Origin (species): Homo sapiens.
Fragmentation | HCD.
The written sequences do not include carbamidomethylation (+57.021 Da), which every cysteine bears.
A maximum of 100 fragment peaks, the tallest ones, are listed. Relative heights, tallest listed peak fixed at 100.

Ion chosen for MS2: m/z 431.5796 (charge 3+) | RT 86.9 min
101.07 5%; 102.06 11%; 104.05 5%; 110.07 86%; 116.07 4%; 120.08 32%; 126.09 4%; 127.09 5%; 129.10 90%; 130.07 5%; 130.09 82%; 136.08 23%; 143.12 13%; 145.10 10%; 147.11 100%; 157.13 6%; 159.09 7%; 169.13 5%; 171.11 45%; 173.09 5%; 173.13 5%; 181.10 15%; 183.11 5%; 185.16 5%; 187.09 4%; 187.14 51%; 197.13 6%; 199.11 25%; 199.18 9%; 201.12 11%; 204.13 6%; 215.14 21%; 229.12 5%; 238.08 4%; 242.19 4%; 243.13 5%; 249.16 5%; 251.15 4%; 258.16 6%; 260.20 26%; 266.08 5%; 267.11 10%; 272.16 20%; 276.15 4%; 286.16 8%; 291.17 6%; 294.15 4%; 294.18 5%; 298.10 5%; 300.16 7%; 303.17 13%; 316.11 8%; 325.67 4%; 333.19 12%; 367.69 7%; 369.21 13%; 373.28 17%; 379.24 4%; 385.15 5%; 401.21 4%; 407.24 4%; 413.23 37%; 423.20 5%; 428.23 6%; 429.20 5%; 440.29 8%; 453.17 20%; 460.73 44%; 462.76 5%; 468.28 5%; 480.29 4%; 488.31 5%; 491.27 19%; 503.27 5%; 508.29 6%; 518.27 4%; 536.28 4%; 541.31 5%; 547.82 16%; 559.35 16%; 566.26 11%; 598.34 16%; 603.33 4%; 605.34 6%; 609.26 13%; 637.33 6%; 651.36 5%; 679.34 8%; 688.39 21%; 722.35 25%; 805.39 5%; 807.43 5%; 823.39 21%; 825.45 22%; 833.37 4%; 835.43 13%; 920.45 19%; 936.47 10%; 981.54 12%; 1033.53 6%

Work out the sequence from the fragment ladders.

Charge 3+ and m/z 431.5796 put the neutral mass of the precursor at 1291.717 Da.

y ladder as read from the C-terminus, with water plus a proton (19.018) as the base:
y1 147.11: +128.09 = K
y2 260.20: +113.09 = L/I
y3 373.28: +113.08 = L/I
y4 488.31: +115.03 = D
y5 559.35: +71.04 = A
y6 688.39: +129.04 = E
y7 825.45: +137.06 = H
y? 981.54: +156.09 = a gap that fits R, or G + V (order open)
Step from the last y ion to MH+: 311.18 = an open gap

b series read N-terminus first; origin at a proton (1.007):
b2 199.11: +198.10 = a gap that fits P + T (order open)
b4 369.21: +170.10 = a gap that fits A + V, or G + L/I (order open)
b5 468.28: +99.07 = V
b6 605.34: +137.06 = H
b? 920.45: +315.11 = a gap that fits E + W (order open)
b? 1033.53: +113.08 = L/I
Beyond the last b ion, up to the whole peptide (MH+, less water): 241.18 = a gap that fits K + L/I (order open)

Joining the ladders at b 199.11 and y 981.54: 113.08 = L/I
Joining the ladders at b 369.21 and y 981.54: 57.02 = G

The steps fix <gap 198.10>LGVHEADLLK, where a mass stands for residues that they leave open. L = Leu or Ile.

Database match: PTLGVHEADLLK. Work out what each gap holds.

- PT: calculated 198.100, observed 198.10
Peptide mass: 1291.714 Da (calculated).

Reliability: high, 99%
Interpreted peaks:
102.06	immonium E
110.07	immonium H
129.10	y1-H2O
130.09	y1-NH3
147.11	y1
171.11	a2
181.10	b2-H2O
187.14	y3++
197.13	int. TL-H2O
199.11	b2
201.12	int. DL-CO
215.14	int. TL
229.12	int. DL
242.19	y2-H2O
260.20	y2
267.11	int. HE
272.16	int. TLG
294.15	int. GVH
294.18	b3-H2O
298.10	int. EAD-H2O
300.16	int. ADL
303.17	b6++
316.11	int. EAD
367.69	b7++
369.21	b4
373.28	y3
407.24	int. LGVH
413.23	y7++
423.20	int. GVHE
429.20	int. EADL
440.29	a5
453.17	int. HEAD
460.73	b9++
462.76	y8++
468.28	b5
488.31	y4
491.27	y9++
547.82	y10++
559.35	y5
598.34	y11++
605.34	b6
688.39	y6
807.43	y7-H2O
825.45	y7
920.45	b9
981.54	y9
1033.53	b10